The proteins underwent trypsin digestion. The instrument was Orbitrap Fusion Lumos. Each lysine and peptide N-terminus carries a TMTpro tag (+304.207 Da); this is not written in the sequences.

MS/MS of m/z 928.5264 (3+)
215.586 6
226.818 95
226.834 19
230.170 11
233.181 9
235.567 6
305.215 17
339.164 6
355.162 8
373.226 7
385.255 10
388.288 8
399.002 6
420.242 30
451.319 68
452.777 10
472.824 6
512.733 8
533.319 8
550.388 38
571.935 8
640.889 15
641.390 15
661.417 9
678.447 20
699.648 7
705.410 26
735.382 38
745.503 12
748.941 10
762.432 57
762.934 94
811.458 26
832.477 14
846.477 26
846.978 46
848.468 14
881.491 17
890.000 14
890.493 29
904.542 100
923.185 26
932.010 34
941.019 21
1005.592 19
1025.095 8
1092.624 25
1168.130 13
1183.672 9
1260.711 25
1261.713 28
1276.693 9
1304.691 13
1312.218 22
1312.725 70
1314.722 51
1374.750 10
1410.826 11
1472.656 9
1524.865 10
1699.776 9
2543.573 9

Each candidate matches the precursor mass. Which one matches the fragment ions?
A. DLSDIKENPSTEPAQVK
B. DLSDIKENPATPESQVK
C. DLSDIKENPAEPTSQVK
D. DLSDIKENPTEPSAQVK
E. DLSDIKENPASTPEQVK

The peptide is DLSDIKENPASTPEQVK (E).

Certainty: 0.99
Peak labels: 904.54 is y5 | 762.93 is b8++ M+1 | 451.32 is y1 | 762.43 is b8++ | 846.98 is b10++ M+1 | 550.39 is y2 | 735.38 is b4 | 932.01 is b12-NH3++ | 420.24 is b1 | 1261.71 is y9 M+1 | 705.41 is b7++ | 846.48 is b10++ | 1092.62 is y7 | 1260.71 is y9 | 678.45 is y3 | 1005.59 is y6 | 305.22 is intact tag | 641.39 is b6++ M+1 | 640.89 is b6++ | 890.00 is b11++ | 848.47 is b5 | 452.78 is y5++ | 1374.75 is y10 | 661.42 is y3-NH3 | 355.16 is PEQ internal | 1025.10 is y13++